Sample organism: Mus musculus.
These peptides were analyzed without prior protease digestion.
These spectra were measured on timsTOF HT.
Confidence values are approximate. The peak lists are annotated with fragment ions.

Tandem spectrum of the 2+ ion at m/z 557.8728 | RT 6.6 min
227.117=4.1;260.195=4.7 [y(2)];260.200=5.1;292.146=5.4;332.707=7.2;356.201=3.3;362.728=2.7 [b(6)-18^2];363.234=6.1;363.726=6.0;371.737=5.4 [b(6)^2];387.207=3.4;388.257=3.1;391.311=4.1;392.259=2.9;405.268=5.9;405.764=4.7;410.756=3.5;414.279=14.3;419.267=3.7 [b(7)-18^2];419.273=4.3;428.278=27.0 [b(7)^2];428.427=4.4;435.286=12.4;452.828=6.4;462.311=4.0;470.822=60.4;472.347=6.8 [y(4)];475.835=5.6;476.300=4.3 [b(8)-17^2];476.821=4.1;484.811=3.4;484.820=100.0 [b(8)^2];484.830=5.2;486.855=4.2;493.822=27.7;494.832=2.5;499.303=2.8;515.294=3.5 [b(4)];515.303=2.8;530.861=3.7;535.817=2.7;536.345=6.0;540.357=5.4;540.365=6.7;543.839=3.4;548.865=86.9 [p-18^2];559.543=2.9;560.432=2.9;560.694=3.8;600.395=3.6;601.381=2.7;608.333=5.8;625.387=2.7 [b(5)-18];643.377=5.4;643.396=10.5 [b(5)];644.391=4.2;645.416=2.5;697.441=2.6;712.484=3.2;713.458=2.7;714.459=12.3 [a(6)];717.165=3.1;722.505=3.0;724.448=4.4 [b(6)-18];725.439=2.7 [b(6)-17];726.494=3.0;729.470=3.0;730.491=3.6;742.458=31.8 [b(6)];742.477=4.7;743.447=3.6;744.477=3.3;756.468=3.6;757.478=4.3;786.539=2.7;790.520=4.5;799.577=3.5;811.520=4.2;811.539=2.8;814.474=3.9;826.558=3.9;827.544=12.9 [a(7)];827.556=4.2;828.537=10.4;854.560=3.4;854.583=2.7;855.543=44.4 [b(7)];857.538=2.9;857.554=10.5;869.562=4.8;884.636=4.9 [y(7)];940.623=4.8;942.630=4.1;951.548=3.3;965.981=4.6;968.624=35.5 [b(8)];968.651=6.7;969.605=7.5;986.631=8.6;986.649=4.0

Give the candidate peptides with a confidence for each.
* [Acetyl]-TSRKKVLLK (99%)

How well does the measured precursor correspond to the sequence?
Calculated m/z: 557.8690; error: +6.9 ppm.

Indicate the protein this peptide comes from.
Ras-related protein Rab-7a (Rab7a, P51150), residues 2 to 10.

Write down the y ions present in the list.
y2, y4 and y7.

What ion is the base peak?
m/z 484.820 = b(8)^2; the first 8 residues (TSRKKVLL), charge 2+.